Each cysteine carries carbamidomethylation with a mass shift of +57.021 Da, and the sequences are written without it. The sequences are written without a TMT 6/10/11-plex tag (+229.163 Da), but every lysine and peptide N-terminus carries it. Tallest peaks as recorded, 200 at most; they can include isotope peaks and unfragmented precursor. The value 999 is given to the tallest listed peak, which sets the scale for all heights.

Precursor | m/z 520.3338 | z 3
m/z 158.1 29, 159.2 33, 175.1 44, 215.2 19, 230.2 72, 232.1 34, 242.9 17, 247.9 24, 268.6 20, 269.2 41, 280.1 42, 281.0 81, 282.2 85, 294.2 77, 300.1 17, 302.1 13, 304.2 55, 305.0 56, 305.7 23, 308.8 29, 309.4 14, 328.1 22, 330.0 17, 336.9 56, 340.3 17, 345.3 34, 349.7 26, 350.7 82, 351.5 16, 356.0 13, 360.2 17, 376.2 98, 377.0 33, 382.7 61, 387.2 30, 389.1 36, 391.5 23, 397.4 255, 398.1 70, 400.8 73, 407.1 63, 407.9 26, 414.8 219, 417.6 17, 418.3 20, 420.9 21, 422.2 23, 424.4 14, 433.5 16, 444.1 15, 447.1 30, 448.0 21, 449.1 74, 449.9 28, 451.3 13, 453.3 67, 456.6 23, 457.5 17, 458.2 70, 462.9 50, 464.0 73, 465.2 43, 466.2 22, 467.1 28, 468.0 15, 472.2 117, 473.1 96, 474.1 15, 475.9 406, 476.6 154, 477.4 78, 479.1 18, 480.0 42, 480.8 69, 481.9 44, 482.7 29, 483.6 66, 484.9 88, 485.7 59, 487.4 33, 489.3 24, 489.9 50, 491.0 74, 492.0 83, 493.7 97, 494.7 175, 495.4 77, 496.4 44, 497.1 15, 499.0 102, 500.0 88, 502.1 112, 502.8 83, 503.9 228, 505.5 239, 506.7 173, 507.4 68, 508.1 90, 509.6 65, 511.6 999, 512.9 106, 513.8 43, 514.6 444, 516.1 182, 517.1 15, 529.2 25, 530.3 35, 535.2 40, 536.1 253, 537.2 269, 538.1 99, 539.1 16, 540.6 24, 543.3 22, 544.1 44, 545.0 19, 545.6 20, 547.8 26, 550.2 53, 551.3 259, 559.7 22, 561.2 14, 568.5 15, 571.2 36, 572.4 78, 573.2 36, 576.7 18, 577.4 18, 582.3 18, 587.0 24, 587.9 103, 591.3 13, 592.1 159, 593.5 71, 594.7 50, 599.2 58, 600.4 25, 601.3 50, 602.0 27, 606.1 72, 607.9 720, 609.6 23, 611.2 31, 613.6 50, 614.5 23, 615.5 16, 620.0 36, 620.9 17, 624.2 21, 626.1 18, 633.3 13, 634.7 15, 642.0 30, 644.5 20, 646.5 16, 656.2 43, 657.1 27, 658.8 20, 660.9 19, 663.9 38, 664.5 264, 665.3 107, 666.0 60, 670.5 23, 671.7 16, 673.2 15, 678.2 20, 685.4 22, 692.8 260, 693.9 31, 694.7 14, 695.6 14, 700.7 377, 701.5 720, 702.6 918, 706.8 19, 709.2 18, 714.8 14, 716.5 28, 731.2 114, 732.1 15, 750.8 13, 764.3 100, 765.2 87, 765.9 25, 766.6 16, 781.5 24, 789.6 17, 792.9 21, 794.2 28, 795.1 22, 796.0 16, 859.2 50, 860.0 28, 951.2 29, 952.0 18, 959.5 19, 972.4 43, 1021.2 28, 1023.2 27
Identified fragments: 175.1 y1 +R, 232.1 y2 +G, 345.3 y3 +L, 700.7 b2 +KL, 350.7 b2^2, 414.8 b3^2 +Q, 494.7 b4^2 +C, 551.3 b5^2 +L, 607.9 b6^2 +L, 664.5 b7^2 +L, 692.8 b8^2 +G, 514.6 precursor-H2O^3
Putative peptide: KLQCLLLGR (99%)
Molecular formula: C64[13C]8H129N17[15N]2O16S; Calculated mass: 1557.9794 Da; Precursor mass error: +0.1 ppm; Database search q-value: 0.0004; Source protein: Volume-regulated anion channel subunit LRRC8B (Lrrc8b, Q5DU41); Position in protein: 726-734; Organism: Mus musculus; Residues the ladder does not order: K1-L2

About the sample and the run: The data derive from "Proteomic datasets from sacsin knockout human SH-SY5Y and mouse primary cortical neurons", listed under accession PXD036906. Derived from Mus musculus. Digestion was done with trypsin. Fragmented using CID. MS2 resolution: low (0.5 m/z tolerance).